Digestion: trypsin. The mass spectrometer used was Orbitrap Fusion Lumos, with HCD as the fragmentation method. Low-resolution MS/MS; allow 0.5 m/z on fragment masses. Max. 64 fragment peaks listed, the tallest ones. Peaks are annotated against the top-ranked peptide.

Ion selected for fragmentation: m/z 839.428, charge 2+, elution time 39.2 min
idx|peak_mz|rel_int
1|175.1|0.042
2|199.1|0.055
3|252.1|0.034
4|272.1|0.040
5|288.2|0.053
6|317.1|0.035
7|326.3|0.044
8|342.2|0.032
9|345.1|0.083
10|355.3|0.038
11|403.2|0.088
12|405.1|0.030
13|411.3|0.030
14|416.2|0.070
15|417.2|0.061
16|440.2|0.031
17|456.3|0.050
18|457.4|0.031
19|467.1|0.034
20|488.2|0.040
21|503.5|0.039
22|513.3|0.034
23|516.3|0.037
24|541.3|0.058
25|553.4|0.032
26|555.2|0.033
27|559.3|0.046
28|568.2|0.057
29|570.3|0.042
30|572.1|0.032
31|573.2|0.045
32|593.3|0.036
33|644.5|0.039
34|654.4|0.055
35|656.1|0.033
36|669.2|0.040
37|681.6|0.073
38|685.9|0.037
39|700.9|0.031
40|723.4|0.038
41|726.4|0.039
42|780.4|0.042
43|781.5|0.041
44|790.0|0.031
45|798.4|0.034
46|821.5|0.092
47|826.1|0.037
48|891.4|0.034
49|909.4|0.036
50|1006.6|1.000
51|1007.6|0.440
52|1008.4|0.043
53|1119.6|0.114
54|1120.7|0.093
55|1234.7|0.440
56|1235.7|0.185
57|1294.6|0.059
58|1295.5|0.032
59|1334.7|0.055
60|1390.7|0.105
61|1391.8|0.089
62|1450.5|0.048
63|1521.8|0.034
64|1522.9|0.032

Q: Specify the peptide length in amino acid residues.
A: 15 amino acid residues.

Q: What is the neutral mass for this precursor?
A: In daltons, 1676.841, from (m/z − 1.00728) × 2.

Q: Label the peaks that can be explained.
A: 175.1 (y1 +R) | 405.1 (y3 +TE) | 568.2 (y4 +Y) | 780.4 (y6 +VI) | 909.4 (y7 +E) | 1006.6 (y8 +P) | 1119.6 (y9 +I) | 1234.7 (y10 +D) | 1390.7 (y12 +GV) | 1521.8 (y13 +M) | 288.2 (b3 +GVM) | 345.1 (b4 +G) | 559.3 (b6 +VD) | 891.4 (y7-H2O) | 541.3 (b6-H2O) | 654.4 (b7-H2O) | 317.1 (a4) | 416.2 (a5) | 1007.6 (y8 isotope) | 1120.7 (y9 isotope) | 1235.7 (y10 isotope) | 1391.8 (y12 isotope) | 1522.9 (y13 isotope)

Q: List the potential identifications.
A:
#1 GVMGVDIPEVIYTER - 99%